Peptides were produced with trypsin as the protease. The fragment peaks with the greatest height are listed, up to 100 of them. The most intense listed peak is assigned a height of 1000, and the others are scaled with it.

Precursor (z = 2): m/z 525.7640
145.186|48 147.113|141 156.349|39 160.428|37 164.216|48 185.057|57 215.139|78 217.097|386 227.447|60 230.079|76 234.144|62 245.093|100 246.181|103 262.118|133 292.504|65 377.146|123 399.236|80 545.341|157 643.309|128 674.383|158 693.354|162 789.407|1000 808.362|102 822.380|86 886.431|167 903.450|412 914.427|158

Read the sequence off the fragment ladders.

The precursor appears at m/z 525.7640 with charge 2+; its neutral mass is 1049.513 Da.

y series, C-terminal residue first, counted from water plus a proton (19.018):
y1 147.113: +128.095 = K
y2 246.181: +99.068 = V
y ion 545.341: +299.160 = maybe L/I + W; order not shown
y ion 674.383: +129.042 = E
y ion 789.407: +115.024 = D
y ion 903.450: +114.043 = N
Last y ion to MH+: 147.07 = F

b-ion ladder, read starting at the N-terminus, from a single proton (1.007):
b2 262.118: +261.111 = maybe F + N; order not shown
b3 377.146: +115.028 = D

Putting the steps together: FNDE{299.160}VK. This is not a full sequence.

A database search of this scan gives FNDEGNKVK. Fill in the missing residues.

299.160 = GNK (calculated 299.159)
The peptide's calculated mass is 1049.514 Da.

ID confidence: 99%
Ion assignments: 147.113 (y1) | 246.181 (y2) | 545.341 (y5) | 674.383 (y6) | 789.407 (y7) | 903.450 (y8) | 262.118 (b2) | 377.146 (b3) | 886.431 (y8-NH3) | 245.093 (b2-NH3) | 230.079 (int. ND) | 399.236 (int. GNKV)